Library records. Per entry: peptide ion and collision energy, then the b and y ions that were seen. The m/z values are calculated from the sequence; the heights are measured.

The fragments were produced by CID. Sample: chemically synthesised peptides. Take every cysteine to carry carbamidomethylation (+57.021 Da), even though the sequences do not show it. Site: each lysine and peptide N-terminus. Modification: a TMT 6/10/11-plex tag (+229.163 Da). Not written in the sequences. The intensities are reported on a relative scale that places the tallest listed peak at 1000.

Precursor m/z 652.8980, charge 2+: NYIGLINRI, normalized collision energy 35
288.203[30] [y2]
343.221[40] [y6++]
344.213[390] [b1]
402.246[90] [y3]
481.295[60] [y8++]
507.276[720] [b2]
515.330[130] [y4]
587.351[480] [b8++]
620.361[530] [b3]
628.414[70] [y5]
677.382[460] [b4]
685.436[700] [y6]
790.466[1000] [b5]
798.520[500] [y7]
903.550[640] [b6]
961.583[410] [y8]
1017.593[250] [b7]

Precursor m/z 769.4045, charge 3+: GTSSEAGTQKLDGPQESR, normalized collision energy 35
262.151[30] [y2]
616.305[10] [y5]
673.326[500] [y6]
691.346[50] [b5]
693.881[10] [y10++]
703.388[60] [b10++]
759.930[40] [b11++]
762.383[10] [b6]
788.353[20] [y7]
808.434[90] [y13++]
817.443[1000] [b12++]
819.405[10] [b7]
845.954[20] [b13++]
901.437[10] [y8]
958.510[30] [b15++]
959.987[10] [y16++]
1023.031[130] [b16++]
1066.547[50] [b17++]

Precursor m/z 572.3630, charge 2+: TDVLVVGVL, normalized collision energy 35
288.192[143] [y3]
387.260[429] [y4]
757.466[714] [b5]
856.534[714] [b6]
913.556[1000] [b7]